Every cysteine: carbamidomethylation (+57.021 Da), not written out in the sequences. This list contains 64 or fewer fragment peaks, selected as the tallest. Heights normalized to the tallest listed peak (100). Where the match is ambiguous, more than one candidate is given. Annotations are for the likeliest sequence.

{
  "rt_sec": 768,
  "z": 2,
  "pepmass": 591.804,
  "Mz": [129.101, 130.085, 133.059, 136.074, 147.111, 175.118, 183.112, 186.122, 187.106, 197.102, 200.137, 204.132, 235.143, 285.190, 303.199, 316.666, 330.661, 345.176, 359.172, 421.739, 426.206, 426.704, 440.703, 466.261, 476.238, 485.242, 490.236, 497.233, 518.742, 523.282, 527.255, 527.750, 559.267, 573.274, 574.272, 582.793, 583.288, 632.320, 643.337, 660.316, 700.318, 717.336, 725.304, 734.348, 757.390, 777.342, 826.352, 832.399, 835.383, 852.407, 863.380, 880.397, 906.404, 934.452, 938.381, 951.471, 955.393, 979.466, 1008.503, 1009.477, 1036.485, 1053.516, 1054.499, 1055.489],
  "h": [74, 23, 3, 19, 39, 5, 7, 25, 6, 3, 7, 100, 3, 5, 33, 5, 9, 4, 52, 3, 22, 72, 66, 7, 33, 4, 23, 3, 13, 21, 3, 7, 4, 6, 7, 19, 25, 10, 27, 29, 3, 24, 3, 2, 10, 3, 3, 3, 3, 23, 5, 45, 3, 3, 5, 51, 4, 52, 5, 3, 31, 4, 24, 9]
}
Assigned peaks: 147.111 y1, 204.132 y2, 303.199 y3, 466.261 y4, 523.282 y5, 757.390 y7, 426.206 b4, 660.316 b6, 330.661 b6 2+, 717.336 b7, 359.172 b7 2+, 880.397 b8, 440.703 b8 2+, 979.466 b9, 490.236 b9 2+, 1036.485 b10, 518.742 b10 2+, 129.101 y1-H2O, 130.085 y1-NH3, 186.122 y2-H2O, 187.106 y2-NH3, 285.190 y3-H2O, 632.320 a6, 852.407 a8, 951.471 a9, 582.793 p-H2O 2+, 583.288 p-NH3 2+, 136.074 immonium Y
Matches:
1. [Gln->pyro-Glu]-QTGRPHGYVGK - very high, 99%
Chemical formula: C52H79N17O15 | Calculated monoisotopic mass: 1181.5942 Da | Share of listed intensity explained: 75% | Bonds covered: 6 of 10

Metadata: The sample was digested using trypsin. Instrument = Orbitrap Exploris 480; fragmentation = HCD.